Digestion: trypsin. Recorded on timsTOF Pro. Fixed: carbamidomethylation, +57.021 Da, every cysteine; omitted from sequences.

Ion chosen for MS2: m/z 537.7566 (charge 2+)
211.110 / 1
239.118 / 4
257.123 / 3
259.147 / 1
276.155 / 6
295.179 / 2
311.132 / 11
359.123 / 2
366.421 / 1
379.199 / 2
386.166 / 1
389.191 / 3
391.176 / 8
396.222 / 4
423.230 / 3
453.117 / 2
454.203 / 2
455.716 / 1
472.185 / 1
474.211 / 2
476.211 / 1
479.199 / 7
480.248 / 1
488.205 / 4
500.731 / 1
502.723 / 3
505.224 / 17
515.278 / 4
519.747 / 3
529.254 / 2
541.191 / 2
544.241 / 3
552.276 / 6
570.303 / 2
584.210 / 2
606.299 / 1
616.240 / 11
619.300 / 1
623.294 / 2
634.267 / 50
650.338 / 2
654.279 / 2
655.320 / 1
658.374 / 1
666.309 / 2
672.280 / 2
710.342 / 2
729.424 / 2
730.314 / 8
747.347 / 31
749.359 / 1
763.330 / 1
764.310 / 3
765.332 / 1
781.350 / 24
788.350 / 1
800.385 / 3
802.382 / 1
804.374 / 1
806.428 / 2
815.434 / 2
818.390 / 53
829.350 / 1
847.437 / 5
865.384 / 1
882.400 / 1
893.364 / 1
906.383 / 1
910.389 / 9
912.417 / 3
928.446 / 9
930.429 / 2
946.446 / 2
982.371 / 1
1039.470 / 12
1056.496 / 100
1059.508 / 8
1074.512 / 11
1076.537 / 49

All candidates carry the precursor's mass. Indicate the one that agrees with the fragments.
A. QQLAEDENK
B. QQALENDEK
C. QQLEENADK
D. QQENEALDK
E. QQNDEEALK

The answer is QQALENDEK, option B. The matched b and y ions number 5 for A, 8 for B, 3 for C, 4 for D and 3 for E.

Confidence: very strong
Fragment assignments:
257.12 → b2
276.16 → y2
311.13 → b3-NH3
391.18 → y3
423.23 → b4-H2O
488.21 → y4-NH3
505.22 → y4
552.28 → b5-H2O
634.27 → y5
730.31 → y6-NH3
747.35 → y6
781.35 → b7-H2O
800.39 → y7-H2O
818.39 → y7
910.39 → b8-H2O
928.45 → y8-H2O
946.45 → y8